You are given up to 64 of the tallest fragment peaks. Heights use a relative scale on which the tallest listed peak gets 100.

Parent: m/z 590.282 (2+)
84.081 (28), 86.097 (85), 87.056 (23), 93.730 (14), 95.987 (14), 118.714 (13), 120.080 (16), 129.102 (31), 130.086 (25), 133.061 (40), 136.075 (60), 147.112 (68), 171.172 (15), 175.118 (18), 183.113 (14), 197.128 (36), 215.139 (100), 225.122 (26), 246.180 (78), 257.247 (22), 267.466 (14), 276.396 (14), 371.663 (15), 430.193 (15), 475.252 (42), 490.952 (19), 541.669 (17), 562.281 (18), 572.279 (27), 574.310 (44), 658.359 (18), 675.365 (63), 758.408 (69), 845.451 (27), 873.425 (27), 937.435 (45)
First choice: ELDM[+15.9949]TVNDVK
Confidence in the match: near certain
Modifications: oxidation on M4
Chemical formula: C48H82N12O20S
Theoretical neutral mass: 1178.5489 Da
Share of listed intensity explained: 58%
Bond coverage: 6 of 9
Protein match: RNA polymerase primary sigma factor (rpoD, Q5ICN4)
Residues: 161-170
Organism: Flavobacterium johnsoniae
Measured neutral mass: 1178.549 Da
Assigned peaks: 84.08 = immonium K-NH3 | 86.10 = immonium L/I | 87.06 = immonium N | 129.10 = y1-H2O | 130.09 = y1-NH3 | 147.11 = y1 | 215.14 = a2 | 225.12 = b2-H2O | 246.18 = y2 | 430.19 = internal TVND | 475.25 = y4 | 574.31 = y5 | 675.37 = y6 | 873.43 = y8-CH4SO | 937.44 = y8

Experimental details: Sample from Flavobacterium johnsoniae. Recorded for this sample: strain: CJ1827 (streptomycin-resistant derivative of ATCC 17061); material: cell lysate; medium: Casitone Yeast Extract (CYE); extract: anti-GFP co-immunoprecipitation after DSSO cross-linking. Proteolytic enzyme: trypsin. The spectra were recorded on Q Exactive Plus. Note that fragments of known charge are reported as if singly charged.